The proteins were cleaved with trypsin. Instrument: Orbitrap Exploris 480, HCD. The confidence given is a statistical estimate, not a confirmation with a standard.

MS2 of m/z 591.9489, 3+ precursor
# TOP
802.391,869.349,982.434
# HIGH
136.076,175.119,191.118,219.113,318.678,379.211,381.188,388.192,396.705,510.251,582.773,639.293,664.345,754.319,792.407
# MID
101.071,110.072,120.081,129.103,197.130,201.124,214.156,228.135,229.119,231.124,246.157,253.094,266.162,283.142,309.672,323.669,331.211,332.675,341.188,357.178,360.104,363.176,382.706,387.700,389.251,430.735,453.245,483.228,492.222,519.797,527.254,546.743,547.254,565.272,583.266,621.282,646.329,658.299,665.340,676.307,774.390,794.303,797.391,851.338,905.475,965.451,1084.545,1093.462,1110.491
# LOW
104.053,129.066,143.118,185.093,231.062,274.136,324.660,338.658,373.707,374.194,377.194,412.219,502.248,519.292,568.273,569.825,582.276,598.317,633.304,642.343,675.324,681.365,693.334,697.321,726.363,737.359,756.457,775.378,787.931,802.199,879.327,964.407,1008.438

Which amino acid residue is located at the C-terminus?
Arginine, i.e. R.

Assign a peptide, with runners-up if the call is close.
KHDPSVQIDDEMGFR (confident)

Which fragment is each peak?
101.07 [Imm-Q] | 104.05 [Imm-M] | 110.07 [Imm-H] | 120.08 [Imm-F] | 175.12 [y1+] | 185.09 [internal PS] | 201.12 [internal ID-CO] | 228.14 [internal VQ] | 229.12 [internal ID] | 231.06 [internal DD] | 253.09 [internal HD] | 266.16 [b2+] | 274.14 [b5-H2O++] | 283.14 [b5++] | 323.67 [b6-H2O++] | 332.68 [b6++] | 357.18 [internal QID] | 360.10 [internal DDE] | 363.18 [b3-H2O+] | 379.21 [y3+] | 381.19 [b3+] | 387.70 [b7-H2O++] | 388.19 [b7-NH3++] | 396.71 [b7++] | 412.22 [internal PSVQ] | 453.25 [b8++] | 502.25 [b9-NH3++] | 510.25 [y4+] | 546.74 [y9-H2O++] | 565.27 [b5+] | 568.27 [b10++] | 621.28 [y5-H2O+] | 639.29 [y5+] | 646.33 [b6-H2O+] | 664.35 [b6+] | 697.32 [y12++] | 754.32 [y6+] | 774.39 [b7-H2O+] | 775.38 [b7-NH3+] | 792.41 [b7+] | 851.34 [y7-H2O+] | 869.35 [y7+] | 905.48 [b8+] | 982.43 [y8+] | 1093.46 [y9-NH3+] | 1110.49 [y9+]

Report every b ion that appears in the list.
b2, b3, b5, b6, b7, b8 and b10.

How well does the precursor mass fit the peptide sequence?
The theoretical value, m/z 591.9457, yields a relative error of +5.5 ppm.

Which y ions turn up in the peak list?
y1, y3, y4, y5, y6, y7, y8, y9 and y12.